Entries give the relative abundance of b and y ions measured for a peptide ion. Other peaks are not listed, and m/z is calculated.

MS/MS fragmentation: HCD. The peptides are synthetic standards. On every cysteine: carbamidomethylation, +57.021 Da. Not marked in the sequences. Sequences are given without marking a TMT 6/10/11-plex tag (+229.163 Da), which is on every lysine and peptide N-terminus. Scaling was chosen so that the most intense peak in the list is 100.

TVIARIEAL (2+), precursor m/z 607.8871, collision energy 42
132.102 | 30 = y1; 203.139 | 20 = y2; 331.218 | 47 = b1; 332.182 | 2 = y3; 385.758 | 53 = b5++; 430.286 | 76 = b2; 442.300 | 6 = b6++; 506.821 | 43 = b7++; 542.340 | 11 = b8++; 543.370 | 100 = b3;
601.367 | 8 = y5; 614.407 | 43 = b4; 672.404 | 19 = y6; 785.488 | 18 = y7; 884.556 | 24 = y8; 1012.635 | 2 = b7

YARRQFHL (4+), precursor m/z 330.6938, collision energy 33
132.102 | 41 = y1; 259.496 | 15 = b4+++; 269.161 | 9 = y2; 302.182 | 35 = b5+++; 310.690 | 12 = b3++; 350.698 | 5 = y5++; 351.205 | 20 = b6+++; 388.740 | 24 = b4++; 393.234 | 32 = b1; 396.891 | 20 = b7+++;
452.769 | 12 = b5++; 464.271 | 12 = b2; 526.304 | 100 = b6++; 620.372 | 4 = b3

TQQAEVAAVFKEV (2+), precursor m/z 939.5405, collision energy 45
331.218 | 60 = b1; 459.276 | 58 = b2; 587.335 | 66 = b3; 604.387 | 22 = y3; 658.372 | 47 = b4; 751.455 | 26 = y4; 787.415 | 100 = b5; 850.524 | 8 = y5; 886.483 | 39 = b6; 921.561 | 6 = y6;
957.520 | 41 = b7; 992.598 | 6 = y7; 1028.557 | 29 = b8; 1127.626 | 7 = b9

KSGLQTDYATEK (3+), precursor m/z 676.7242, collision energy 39
294.218 | 3 = b1++; 337.734 | 4 = b2++; 366.244 | 14 = b3++; 376.276 | 33 = y1; 420.737 | 20 = y5++; 422.786 | 16 = b4++; 486.816 | 32 = b5++; 505.318 | 18 = y2; 537.340 | 10 = b6++; 587.428 | 6 = b1;
594.853 | 100 = b7++; 606.366 | 32 = y3; 676.385 | 32 = b8++; 677.403 | 65 = y4; 677.856 | 11 = y10++; 711.903 | 10 = b9++; 731.482 | 5 = b3; 762.427 | 2 = b10++; 826.948 | 2 = b11++; 840.466 | 17 = y5;
844.566 | 6 = b4; 955.493 | 5 = y6; 972.624 | 4 = b5; 1056.541 | 5 = y7; 1188.699 | 6 = b7

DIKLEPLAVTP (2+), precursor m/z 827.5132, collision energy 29
116.071 | 3 = y1; 217.118 | 9 = y2; 345.197 | 2 = b1; 529.337 | 15 = b5++; 577.863 | 4 = b6++; 597.361 | 2 = y6; 634.405 | 21 = b7++; 669.924 | 62 = b8++; 719.458 | 84 = b9++; 769.982 | 100 = b10++;
928.623 | 1 = b4; 1057.666 | 7 = b5; 1267.803 | 2 = b7; 1338.840 | 3 = b8; 1437.908 | 3 = b9